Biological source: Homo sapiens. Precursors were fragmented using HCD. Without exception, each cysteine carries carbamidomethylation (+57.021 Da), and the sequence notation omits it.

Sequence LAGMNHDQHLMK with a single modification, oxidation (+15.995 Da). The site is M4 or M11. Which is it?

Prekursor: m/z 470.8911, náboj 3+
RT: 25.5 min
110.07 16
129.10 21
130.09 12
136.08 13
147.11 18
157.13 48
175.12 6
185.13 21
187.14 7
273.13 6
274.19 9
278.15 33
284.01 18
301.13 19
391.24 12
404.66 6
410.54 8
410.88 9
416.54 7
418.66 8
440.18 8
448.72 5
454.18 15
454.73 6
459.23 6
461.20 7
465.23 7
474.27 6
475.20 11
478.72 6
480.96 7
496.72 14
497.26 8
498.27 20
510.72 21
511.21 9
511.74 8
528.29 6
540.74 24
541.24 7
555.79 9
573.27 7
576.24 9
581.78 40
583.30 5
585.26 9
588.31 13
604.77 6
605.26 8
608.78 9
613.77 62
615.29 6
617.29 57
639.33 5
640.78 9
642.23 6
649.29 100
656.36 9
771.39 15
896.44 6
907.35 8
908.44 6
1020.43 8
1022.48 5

With the modification on M4 there is a fit to y2 at 278.15, b9(2+) at 510.72 and y6 at 771.39; with it on M11 there is not. M4 carries the modification: LAGM[Oxidation]NHDQHLMK.

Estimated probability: 0.99
Marked peaks:
110.07 Imm-H
129.10 y1-H2O
130.09 y1-NH3
147.11 y1
157.13 a2
185.13 b2
278.15 y2
391.24 y3
454.73 y7(2+)
510.72 b9(2+)
528.29 y4
581.78 y10-CH4SO(2+)
585.26 y9(2+)
604.77 y10-H2O(2+)
605.26 y10-NH3(2+)
613.77 y10(2+)
617.29 y11-CH4SO(2+)
639.33 y5-NH3
640.78 y11-NH3(2+)
649.29 y11(2+)
656.36 y5
771.39 y6
908.44 y7
1020.43 b9
1022.48 y8